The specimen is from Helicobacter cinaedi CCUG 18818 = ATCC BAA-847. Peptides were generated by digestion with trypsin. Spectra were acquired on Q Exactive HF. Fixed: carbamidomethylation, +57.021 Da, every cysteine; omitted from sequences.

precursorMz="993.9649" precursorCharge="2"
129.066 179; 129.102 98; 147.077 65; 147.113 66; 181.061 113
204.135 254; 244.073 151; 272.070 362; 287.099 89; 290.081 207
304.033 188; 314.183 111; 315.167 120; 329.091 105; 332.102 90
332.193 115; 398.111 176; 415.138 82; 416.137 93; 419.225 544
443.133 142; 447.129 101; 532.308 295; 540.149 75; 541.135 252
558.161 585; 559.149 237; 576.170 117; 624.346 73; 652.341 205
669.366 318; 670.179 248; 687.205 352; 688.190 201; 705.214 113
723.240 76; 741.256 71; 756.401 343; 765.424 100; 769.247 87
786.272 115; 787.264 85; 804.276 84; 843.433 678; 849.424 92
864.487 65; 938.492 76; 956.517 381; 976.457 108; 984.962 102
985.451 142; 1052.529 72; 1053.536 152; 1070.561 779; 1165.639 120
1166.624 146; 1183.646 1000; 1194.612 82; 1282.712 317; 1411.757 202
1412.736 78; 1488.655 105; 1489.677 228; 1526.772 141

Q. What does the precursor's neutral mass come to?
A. Mass (neutral) 1985.915 Da, computed as (m/z − 1.00728) × 2.

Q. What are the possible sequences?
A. ECGNDEVLNLSSHLSQGK
Conf.: secure

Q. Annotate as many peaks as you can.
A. 129.102: y1-H2O+, 147.113: y1+, 204.135: y2+, 272.070: b2-H2O+, 287.099: internal GND, 290.081: b2+, 314.183: y3-H2O+, 315.167: y3-NH3+, 329.091: b3-H2O+, 332.102: internal CGN, 332.193: y3+, 419.225: y4+, 443.133: b4-H2O+, 447.129: internal CGND, 532.308: y5+, 558.161: b5-H2O+, 559.149: b5-NH3+, 576.170: b5+, 652.341: y6-NH3+, 669.366: y6+, 687.205: b6-H2O+, 688.190: b6-NH3+, 705.214: b6+, 756.401: y7+, 786.272: b7-H2O+, 787.264: b7-NH3+, 804.276: b7+, 843.433: y8+, 849.424: y16++, 956.517: y9+, 984.962: precursor-H2O++, 985.451: precursor-NH3++, 1053.536: y10-NH3+, 1070.561: y10+, 1165.639: y11-H2O+, 1166.624: y11-NH3+, 1183.646: y11+, 1282.712: y12+, 1411.757: y13+, 1526.772: y14+

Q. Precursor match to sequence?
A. We calculate m/z 993.9629, so the error is +2.0 ppm.